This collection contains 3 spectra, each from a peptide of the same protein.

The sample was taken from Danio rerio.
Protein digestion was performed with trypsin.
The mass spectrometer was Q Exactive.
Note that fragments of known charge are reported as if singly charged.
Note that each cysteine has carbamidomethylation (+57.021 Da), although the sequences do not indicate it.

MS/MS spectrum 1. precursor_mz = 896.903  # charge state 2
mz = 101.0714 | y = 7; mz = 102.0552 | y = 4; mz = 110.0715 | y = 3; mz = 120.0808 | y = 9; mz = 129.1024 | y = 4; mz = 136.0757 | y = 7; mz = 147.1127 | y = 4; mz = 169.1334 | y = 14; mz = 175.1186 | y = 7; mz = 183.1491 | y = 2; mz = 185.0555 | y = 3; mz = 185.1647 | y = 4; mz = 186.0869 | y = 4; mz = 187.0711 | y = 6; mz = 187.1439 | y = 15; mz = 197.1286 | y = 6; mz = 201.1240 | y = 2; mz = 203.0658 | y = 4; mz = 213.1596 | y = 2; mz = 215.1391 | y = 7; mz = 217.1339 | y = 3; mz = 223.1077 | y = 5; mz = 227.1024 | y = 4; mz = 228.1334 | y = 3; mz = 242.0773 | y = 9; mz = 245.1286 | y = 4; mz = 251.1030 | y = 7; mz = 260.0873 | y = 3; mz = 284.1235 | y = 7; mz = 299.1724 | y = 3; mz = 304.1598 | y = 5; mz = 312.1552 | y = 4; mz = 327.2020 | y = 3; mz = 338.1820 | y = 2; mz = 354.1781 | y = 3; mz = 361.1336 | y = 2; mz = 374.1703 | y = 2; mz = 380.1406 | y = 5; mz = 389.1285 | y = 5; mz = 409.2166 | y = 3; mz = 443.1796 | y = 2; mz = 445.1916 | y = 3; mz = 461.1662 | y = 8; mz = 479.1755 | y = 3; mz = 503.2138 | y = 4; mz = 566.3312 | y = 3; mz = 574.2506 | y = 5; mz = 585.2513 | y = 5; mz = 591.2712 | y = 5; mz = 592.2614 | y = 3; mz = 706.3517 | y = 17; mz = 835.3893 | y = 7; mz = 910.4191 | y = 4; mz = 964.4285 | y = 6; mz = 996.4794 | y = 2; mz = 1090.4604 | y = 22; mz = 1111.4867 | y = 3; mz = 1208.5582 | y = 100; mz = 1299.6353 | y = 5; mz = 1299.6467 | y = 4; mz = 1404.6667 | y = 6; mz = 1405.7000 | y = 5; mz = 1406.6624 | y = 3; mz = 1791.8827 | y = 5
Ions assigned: 175.1186 is y1 | 409.2166 is y3 | 706.3517 is y6 | 835.3893 is y7 | 964.4285 is y8 | 1111.4867 is y9 | 1208.5582 is y10 | 1404.6667 is y12 | 203.0658 is b2 | 260.0873 is b3 | 389.1285 is b4 | 585.2513 is b6 | 592.2614 is y5-17 | 185.0555 is b2-18 | 242.0773 is b3-18 | 361.1336 is a4 | 169.1334 is internal PV-28 | 187.0711 is internal GE | 197.1286 is internal PV | 217.1339 is internal PF-28 | 227.1024 is internal EP | 245.1286 is internal PF | 284.1235 is internal GEP | 374.1703 is internal PFE | 503.2138 is internal PFEE | 102.0552 is Imm-E | 120.0808 is Imm-F
What it could be:
  DSGEPVPFEEPAESFR (99%)

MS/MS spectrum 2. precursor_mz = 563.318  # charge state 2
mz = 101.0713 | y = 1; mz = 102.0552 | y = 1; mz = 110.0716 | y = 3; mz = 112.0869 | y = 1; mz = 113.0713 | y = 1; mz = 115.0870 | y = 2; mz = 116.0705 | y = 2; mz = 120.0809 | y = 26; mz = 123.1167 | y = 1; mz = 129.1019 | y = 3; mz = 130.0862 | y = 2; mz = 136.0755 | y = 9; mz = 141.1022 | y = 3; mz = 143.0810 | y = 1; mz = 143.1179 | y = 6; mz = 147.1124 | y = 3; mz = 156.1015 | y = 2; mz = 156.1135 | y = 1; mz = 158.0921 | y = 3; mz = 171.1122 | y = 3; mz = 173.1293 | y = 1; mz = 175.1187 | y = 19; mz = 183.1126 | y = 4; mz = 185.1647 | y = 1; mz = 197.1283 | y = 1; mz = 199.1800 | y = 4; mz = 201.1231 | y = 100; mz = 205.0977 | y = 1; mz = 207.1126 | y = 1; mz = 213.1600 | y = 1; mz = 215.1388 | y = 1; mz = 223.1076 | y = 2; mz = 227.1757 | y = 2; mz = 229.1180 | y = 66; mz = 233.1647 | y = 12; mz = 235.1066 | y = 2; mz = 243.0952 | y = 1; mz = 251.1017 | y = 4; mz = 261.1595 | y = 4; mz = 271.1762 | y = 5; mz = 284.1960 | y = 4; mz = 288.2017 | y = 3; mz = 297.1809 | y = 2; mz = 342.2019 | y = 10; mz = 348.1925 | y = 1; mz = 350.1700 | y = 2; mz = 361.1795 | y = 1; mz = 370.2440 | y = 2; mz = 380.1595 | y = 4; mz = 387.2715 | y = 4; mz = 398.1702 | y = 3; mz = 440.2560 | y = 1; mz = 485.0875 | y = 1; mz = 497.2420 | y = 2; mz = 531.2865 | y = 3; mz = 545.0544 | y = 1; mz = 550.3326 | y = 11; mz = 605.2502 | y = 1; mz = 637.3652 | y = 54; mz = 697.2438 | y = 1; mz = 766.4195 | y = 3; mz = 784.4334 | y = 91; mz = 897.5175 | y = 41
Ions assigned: 175.1187 is y1 | 288.2017 is y2 | 387.2715 is y3 | 550.3326 is y4 | 637.3652 is y5 | 784.4334 is y6 | 897.5175 is y7 | 229.1180 is b2 | 342.2019 is b3 | 158.0921 is y1-17 | 271.1762 is y2-17 | 370.2440 is y3-17 | 766.4195 is y6-18 | 440.2560 is y7-18(2+) | 201.1231 is a2 | 185.1647 is internal VL-28 | 199.1800 is internal LL-28 | 207.1126 is internal FS-28 | 213.1600 is internal VL | 223.1076 is internal SY-28 | 227.1757 is internal LL | 233.1647 is internal LF-28 | 235.1066 is internal FS | 251.1017 is internal SY | 261.1595 is internal LF | 348.1925 is internal LFS | 350.1700 is internal SYV | 380.1595 is internal FSY-18 | 398.1702 is internal FSY | 497.2420 is internal FSYV | 112.0869 is Imm-R-17 | 120.0809 is Imm-F | 136.0755 is Imm-Y
What it could be:
  DLLFSYVLR (99%)

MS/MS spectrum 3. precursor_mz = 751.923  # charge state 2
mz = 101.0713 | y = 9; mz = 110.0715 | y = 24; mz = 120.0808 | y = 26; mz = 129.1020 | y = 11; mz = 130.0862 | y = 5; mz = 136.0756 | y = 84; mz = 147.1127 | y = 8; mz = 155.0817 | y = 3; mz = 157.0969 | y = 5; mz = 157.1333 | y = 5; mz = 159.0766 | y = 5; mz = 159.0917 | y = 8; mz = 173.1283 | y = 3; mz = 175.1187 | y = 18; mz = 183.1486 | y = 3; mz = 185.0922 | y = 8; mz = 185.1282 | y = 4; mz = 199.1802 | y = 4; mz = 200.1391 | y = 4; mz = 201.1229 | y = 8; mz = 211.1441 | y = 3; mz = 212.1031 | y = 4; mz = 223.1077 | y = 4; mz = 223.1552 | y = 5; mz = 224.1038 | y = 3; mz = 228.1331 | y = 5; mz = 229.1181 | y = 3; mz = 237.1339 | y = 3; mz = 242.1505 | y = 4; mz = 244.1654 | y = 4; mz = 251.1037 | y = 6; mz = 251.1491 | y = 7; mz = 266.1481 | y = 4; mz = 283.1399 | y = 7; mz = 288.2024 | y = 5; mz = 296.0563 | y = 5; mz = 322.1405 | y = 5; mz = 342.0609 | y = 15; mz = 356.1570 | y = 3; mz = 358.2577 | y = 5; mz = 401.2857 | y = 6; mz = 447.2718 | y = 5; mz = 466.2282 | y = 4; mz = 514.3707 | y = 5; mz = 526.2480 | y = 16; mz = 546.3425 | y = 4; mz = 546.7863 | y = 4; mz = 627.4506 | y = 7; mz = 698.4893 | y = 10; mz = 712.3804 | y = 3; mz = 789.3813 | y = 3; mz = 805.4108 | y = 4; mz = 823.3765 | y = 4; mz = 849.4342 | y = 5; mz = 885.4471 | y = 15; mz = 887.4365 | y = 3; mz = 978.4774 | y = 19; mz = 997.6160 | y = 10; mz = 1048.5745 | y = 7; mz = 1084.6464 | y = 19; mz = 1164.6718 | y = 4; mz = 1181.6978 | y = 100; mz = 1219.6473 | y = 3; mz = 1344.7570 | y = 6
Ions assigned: 175.1187 is y1 | 288.2024 is y2 | 401.2857 is y3 | 514.3707 is y4 | 627.4506 is y5 | 698.4893 is y6 | 997.6160 is y9 | 1084.6464 is y10 | 1181.6978 is y11 | 1344.7570 is y12 | 159.0766 is b2 | 322.1405 is b3 | 1164.6718 is y11-17 | 157.0969 is internal PS-28 | 157.1333 is internal AL-28 | 185.0922 is internal PS | 185.1282 is internal AL | 356.1570 is internal PSGN | 101.0713 is Imm-Q | 136.0756 is Imm-Y
What it could be:
  TGYPSGNQALLLLR (99%)

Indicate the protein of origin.
Leucine-rich PPR motif-containing protein, mitochondrial (lrpprc, A0A8N1TT16).

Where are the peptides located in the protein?
TGYPSGNQALLLLR (134-147), DLLFSYVLR (1322-1330), DSGEPVPFEEPAESFR (1402-1417).

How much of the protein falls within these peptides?
Of 1436 residues, they cover 39 (3%).